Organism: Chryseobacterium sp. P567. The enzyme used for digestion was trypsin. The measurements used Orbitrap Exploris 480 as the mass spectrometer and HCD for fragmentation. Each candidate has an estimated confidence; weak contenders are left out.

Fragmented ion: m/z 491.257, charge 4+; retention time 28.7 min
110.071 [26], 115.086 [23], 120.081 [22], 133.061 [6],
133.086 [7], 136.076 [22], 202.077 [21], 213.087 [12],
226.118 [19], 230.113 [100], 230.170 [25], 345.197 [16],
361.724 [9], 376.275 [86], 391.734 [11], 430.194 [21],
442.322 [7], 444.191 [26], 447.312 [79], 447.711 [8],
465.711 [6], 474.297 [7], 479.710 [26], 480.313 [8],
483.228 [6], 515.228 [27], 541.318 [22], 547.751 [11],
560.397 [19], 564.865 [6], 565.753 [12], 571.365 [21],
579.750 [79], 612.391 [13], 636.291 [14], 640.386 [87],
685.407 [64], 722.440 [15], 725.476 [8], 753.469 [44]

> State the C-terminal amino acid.
Lysine, i.e. K.

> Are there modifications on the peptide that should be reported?
Yes; a TMT 6/10/11-plex tag on the N-terminus, oxidation on M3 and a TMT 6/10/11-plex tag on K13.

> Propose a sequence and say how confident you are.
[TMT6plex]-EEM[Oxidation]DHAAELMIAK[TMT6plex]
Match probability: 99%

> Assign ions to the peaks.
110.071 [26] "imm. H", 115.086 [23] "none", 120.081 [22] "none", 133.061 [6] "none",
133.086 [7] "none", 136.076 [22] "none", 202.077 [21] "none", 213.087 [12] "none",
226.118 [19] "none", 230.113 [100] "none", 230.170 [25] "cleaved tag", 345.197 [16] "none",
361.724 [9] "none", 376.275 [86] "y1", 391.734 [11] "none", 430.194 [21] "none",
442.322 [7] "none", 444.191 [26] "b5(2+)", 447.312 [79] "y2", 447.711 [8] "none",
465.711 [6] "none", 474.297 [7] "none", 479.710 [26] "b6(2+)", 480.313 [8] "none",
483.228 [6] "none", 515.228 [27] "b7(2+)", 541.318 [22] "none", 547.751 [11] "none",
560.397 [19] "y3", 564.865 [6] "none", 565.753 [12] "none", 571.365 [21] "none",
579.750 [79] "b8(2+)", 612.391 [13] "none", 636.291 [14] "b9(2+)", 640.386 [87] "none",
685.407 [64] "none", 722.440 [15] "none", 725.476 [8] "none", 753.469 [44] "none"

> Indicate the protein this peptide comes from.
Citrate synthase (EG352_17360, A0A1Z3W7E1, Chryseobacterium indologenes), residues 156 to 168; it is shared, with other genes numbering 2.

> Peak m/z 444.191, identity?
The peak at m/z 444.191 comes from b5(2+), that is, the first 5 residues (EEMDH), charge 2+.

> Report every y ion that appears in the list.
y1, y2 and y3.